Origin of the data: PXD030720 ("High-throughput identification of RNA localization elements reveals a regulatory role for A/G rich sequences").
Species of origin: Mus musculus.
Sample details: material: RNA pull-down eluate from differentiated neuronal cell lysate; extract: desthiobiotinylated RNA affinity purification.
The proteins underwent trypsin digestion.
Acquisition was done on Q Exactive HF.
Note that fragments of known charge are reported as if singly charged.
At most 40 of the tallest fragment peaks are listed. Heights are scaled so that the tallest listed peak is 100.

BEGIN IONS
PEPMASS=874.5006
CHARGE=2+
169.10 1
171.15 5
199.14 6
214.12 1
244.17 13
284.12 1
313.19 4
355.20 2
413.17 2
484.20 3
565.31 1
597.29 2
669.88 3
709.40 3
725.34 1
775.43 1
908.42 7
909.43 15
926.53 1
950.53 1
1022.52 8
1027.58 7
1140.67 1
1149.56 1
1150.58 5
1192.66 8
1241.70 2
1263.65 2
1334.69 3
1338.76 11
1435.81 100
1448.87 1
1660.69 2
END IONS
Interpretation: VVNPPTLTQLQALEPK
Est. probability: 99%
Formula: C79H134N20O24
Precursor error: -0.8 ppm
Intensity explained: 72%
Cleavages seen: 9 of 15
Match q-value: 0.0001
Protein match: Acyl-coenzyme A thioesterase 8 (Acot8, P58137)
Species: Mus musculus
Observed mass: 1746.987 Da
Order not shown by the fragments: L10-E14, P15-K16
Fragment matches:
mz,ion
1435.81,y13
244.17,y2
1338.76,y12
1027.58,y9
199.14,b2
171.15,a2
313.19,b3
709.40,y13-H2O²⁺
669.88,y12²⁺
355.20,y3-H2O
1241.70,y11
775.43,y14²⁺
926.53,y8
1140.67,y10
214.12,VN internal
950.53,b9